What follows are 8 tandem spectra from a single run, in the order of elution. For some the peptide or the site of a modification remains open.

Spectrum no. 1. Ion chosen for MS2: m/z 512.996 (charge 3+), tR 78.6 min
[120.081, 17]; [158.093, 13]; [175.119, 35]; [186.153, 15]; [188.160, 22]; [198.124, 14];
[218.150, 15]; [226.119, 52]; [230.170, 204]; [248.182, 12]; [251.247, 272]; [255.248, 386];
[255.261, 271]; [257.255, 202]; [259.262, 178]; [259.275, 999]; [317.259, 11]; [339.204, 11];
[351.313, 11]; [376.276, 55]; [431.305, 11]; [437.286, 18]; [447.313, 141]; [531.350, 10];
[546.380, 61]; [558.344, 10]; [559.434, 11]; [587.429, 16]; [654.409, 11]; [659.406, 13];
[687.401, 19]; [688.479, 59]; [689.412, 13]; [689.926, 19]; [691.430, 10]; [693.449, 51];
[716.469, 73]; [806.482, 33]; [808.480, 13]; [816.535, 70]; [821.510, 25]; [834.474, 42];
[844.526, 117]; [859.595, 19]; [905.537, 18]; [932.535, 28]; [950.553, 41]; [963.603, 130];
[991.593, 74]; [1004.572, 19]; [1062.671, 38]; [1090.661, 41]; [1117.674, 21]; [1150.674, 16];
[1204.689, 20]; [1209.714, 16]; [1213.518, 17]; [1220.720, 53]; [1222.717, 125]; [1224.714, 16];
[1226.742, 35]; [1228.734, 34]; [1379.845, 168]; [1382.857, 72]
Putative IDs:
1. (+229.16)-K(+229.16)EQFVAK(+229.16), highly likely
Theoretical neutral mass: 1535.9644 Da | Share of listed intensity explained: 27% | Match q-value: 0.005 | Neutral mass: 1535.966 Da
Peaks accounted for:
230.170 tag ion
447.313 y(2)
963.603 a(4)
844.526 b(3)
991.593 b(4)
716.469 b(2)
816.535 a(3)
546.380 y(3)
688.479 a(2)
376.276 y(1)
693.449 y(4)
1090.661 b(5)
950.553 y(6)
1062.671 a(5)
932.535 y(6)-H2O
821.510 y(5)
120.081 imm(F)
587.429 b(1)
559.434 a(1)

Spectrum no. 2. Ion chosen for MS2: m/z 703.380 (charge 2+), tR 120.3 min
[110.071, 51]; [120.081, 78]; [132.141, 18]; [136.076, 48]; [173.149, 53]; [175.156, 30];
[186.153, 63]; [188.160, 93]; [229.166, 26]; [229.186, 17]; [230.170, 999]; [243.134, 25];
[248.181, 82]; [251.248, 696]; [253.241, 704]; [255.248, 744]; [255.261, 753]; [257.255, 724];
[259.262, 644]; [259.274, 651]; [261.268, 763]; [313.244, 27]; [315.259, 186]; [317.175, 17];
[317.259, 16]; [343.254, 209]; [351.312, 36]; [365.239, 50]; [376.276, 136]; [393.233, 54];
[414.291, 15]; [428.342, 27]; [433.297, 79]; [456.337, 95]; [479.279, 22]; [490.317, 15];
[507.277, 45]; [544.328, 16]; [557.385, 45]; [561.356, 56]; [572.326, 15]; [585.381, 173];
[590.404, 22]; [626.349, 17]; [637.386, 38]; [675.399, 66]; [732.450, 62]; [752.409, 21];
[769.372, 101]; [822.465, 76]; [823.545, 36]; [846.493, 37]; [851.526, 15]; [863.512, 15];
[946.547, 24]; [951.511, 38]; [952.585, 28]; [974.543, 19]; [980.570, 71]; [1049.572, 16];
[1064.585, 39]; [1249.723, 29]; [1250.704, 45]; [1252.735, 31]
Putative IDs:
1. (+229.16)-YNFDFNK(+229.16), more likely than not
Neutral mass: 1404.745 Da
Peaks accounted for:
230.170 tag ion
376.276 y(1)
769.372 b(4)
120.081 imm(F)
393.233 b(1)
365.239 a(1)
136.076 imm(Y)
507.277 b(2)
637.386 y(3)
479.279 a(2)
752.409 y(4)
626.349 a(3)
490.317 y(2)
Apparently also in the isolation window: (+229.16)-LLEFNQGK(+229.16) (2+, m/z 703.92): y(2) 433.297, b(2) 456.337, y(3) 561.356, b(3) 585.381, y(4) 675.399, b(4) 732.450, y(5) 822.465, b(5) 846.493, y(6) 951.511, b(6) 974.543

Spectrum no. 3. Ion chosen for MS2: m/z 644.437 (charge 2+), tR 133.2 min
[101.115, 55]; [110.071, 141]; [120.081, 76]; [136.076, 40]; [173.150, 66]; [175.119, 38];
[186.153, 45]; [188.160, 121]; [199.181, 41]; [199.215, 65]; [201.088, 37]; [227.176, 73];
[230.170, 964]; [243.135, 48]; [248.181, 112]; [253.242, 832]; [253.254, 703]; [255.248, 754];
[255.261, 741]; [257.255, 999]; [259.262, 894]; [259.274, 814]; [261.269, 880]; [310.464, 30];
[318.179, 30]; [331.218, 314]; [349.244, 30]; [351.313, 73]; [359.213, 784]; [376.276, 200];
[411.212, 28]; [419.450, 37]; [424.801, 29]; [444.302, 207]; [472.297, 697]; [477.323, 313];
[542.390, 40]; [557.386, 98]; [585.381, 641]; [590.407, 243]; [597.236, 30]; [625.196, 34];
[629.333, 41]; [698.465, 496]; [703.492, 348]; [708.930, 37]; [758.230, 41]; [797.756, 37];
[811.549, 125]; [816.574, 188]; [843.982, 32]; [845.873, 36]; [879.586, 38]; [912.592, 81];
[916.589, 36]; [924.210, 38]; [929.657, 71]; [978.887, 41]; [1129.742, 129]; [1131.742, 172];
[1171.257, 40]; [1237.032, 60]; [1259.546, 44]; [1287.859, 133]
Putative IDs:
1. (+229.16)-EIILLTK(+229.16), highly likely
Theoretical neutral mass: 1286.8579 Da | Share of listed intensity explained: 40% | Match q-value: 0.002 | Neutral mass: 1286.859 Da
Peaks accounted for:
230.170 tag ion
359.213 b(1)
472.297 b(2)
585.381 b(3)
698.465 b(4)
703.492 y(4)
331.218 a(1)
477.323 y(2)
590.407 y(3)
444.302 a(2)
376.276 y(1)
816.574 y(5)
1287.859 prec
811.549 b(5)
557.386 a(3)
912.592 b(6)
929.657 y(6)

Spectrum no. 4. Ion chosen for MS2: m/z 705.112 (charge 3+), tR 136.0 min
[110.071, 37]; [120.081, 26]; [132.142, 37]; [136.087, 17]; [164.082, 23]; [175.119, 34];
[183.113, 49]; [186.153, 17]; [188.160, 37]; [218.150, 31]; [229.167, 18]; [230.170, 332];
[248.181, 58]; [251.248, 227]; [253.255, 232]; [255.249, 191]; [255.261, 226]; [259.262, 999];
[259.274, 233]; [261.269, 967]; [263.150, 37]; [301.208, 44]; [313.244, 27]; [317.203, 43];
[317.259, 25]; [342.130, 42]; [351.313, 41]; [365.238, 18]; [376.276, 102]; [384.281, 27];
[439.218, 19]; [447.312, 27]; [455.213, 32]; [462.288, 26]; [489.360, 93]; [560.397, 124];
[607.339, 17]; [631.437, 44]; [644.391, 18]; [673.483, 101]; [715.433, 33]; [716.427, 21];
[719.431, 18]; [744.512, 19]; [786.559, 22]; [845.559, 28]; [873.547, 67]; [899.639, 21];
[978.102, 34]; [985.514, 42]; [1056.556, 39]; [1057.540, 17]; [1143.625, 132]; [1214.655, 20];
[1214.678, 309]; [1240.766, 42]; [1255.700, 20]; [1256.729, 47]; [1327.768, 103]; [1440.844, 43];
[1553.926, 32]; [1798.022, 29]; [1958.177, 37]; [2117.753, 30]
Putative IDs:
1. (+42.01)-MEILK(+229.16)VDNLIIIAK(+229.16), about even
Neutral mass: 2112.314 Da
Peaks accounted for:
230.170 tag ion
560.397 y(3)
1327.768 b(9)
376.276 y(1)
673.483 y(4)
1440.844 b(10)
1553.926 b(11)
447.312 y(2)
786.559 y(5)
899.639 y(6)
1214.655 b(8)

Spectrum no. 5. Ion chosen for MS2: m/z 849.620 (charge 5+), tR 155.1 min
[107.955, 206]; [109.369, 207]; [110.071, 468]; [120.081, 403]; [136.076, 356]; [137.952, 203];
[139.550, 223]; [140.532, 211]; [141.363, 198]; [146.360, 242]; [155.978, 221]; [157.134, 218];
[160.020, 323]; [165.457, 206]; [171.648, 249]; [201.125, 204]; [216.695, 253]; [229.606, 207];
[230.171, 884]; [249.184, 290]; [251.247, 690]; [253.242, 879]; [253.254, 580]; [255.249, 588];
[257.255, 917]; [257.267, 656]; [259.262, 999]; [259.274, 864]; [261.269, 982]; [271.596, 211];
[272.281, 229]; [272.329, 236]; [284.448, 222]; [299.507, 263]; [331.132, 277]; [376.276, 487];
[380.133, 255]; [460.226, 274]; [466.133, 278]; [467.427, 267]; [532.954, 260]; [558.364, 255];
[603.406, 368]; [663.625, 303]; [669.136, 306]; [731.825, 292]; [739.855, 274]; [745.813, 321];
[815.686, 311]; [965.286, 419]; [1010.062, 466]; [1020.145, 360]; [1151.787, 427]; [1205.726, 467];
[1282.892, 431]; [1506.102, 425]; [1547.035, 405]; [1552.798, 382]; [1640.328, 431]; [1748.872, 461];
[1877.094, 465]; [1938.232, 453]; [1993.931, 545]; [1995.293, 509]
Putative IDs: none found
Neutral mass: 4243.064 Da

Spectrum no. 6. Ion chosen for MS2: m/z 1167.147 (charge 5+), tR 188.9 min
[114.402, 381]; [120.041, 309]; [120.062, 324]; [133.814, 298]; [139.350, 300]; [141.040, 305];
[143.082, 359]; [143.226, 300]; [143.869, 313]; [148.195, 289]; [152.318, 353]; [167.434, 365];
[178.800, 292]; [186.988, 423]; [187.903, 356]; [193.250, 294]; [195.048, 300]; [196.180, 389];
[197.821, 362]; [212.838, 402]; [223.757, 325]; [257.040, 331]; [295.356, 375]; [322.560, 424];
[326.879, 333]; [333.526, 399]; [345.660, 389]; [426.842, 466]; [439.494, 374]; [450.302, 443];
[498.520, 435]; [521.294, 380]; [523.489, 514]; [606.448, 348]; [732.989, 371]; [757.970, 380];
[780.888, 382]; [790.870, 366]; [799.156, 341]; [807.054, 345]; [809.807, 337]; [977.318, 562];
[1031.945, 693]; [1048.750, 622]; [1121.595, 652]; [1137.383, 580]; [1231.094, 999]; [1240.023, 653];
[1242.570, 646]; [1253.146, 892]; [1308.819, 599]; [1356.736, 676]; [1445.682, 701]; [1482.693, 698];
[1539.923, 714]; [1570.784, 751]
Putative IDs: no peptide assigned
Neutral mass: 5830.699 Da

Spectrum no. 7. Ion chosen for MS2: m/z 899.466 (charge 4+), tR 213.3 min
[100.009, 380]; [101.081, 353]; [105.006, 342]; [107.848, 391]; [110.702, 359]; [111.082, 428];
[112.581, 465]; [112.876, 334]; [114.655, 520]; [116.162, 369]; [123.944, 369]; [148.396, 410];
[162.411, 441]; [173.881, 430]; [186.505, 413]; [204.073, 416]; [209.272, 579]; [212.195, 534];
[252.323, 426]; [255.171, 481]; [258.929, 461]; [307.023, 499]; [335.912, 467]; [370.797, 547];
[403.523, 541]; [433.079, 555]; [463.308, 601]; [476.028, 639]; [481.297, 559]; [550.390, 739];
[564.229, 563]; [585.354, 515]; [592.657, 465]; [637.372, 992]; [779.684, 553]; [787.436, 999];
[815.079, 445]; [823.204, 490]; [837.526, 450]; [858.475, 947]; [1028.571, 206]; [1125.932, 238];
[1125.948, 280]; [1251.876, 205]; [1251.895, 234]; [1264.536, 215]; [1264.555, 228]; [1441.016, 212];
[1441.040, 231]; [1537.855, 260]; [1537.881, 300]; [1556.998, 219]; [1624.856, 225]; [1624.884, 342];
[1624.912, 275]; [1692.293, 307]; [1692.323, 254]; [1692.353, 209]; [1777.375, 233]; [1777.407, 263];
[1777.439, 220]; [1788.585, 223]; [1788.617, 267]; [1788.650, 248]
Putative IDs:
1. (+229.16)-NQLMAAIGMNTEDSSNVLLDLGEQAISSSK(+229.16), about even
Neutral mass: 3593.835 Da
Peaks accounted for:
787.436 b(5)
637.372 y(4)
858.475 b(6)
463.308 y(2)
585.354 b(3)
1028.571 b(8)

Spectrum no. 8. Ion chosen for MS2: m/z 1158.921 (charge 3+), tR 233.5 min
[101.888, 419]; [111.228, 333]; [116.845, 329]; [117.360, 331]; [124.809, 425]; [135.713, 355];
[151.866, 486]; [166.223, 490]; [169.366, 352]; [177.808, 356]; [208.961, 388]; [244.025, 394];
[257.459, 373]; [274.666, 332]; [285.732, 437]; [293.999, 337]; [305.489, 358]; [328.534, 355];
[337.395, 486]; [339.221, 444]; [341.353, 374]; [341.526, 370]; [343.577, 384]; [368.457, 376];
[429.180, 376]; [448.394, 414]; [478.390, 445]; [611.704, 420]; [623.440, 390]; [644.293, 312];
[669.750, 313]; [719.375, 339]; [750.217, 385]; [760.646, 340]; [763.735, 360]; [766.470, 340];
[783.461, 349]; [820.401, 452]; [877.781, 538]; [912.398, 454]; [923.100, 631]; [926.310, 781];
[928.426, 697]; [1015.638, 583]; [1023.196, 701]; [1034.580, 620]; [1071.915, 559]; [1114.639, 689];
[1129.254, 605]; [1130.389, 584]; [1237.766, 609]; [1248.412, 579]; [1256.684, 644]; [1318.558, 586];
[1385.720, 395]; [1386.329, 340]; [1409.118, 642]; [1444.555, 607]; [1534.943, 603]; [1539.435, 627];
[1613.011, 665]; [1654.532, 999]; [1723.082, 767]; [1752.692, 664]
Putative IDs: no confident match
Neutral mass: 3473.741 Da

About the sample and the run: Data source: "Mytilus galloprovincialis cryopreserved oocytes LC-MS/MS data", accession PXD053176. Species of origin: Mytilus galloprovincialis. The study tests how two cryoprotectants, dimethyl sulfoxide and ethylene glycol, affect Mediterranean mussel oocytes, either alone with flash freezing or followed by monitored slow freezing, against seawater controls. Oocytes from four females were split into five treatments. The 20 samples were TMT-labelled and pooled, so each run holds a mix of conditions. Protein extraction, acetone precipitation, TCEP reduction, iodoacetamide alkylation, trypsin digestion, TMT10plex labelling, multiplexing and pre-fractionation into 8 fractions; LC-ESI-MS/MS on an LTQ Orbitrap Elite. The sample: material: oocytes; multiplexed conditions: seawater control, DMSO 1.5 M, ethylene glycol 1.5 M, each cryoprotectant with flash freezing or monitored slow freezing; fraction: 6. The protease used was trypsin. MS used: LTQ Orbitrap Elite.